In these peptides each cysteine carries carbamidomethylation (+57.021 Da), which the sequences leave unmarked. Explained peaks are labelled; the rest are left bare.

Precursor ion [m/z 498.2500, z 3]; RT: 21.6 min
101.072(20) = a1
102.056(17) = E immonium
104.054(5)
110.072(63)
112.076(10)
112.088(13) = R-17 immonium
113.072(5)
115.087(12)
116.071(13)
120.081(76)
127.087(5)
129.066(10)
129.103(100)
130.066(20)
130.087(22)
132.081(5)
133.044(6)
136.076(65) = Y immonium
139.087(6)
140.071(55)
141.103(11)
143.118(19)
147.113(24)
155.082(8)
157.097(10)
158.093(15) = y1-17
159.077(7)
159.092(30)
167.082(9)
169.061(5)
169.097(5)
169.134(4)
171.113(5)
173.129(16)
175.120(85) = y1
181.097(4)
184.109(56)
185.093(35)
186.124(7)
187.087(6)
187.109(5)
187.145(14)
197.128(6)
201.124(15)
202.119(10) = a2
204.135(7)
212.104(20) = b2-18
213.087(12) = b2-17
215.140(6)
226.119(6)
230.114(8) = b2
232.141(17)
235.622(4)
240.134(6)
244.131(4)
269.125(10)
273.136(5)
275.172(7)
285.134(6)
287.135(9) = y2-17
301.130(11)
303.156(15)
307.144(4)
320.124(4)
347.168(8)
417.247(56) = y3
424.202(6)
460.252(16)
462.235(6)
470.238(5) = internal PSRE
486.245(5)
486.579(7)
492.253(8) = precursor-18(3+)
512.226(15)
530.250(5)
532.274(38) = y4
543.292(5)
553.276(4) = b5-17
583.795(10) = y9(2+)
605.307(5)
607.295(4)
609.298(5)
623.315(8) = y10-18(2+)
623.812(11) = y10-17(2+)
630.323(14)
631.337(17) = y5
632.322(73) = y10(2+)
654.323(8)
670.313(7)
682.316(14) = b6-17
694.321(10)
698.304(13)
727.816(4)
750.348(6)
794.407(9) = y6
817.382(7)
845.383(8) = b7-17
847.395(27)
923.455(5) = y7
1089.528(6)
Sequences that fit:
- QTPSREYVDLER (very strong, 99%)
Mods: none
Molecular formula: C63H101N19O23
Calculated monoisotopic mass: 1491.7318 Da
Error: -2.4 ppm
Backbone bonds with an ion: 8 of 11
Source protein: Core-binding factor subunit beta (CBFB, Q13951)
Residues: 79-90
Observed mass: 1491.728 Da

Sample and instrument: Material from Homo sapiens was analysed. Digestion of the proteins employed trypsin. Fragmented by HCD.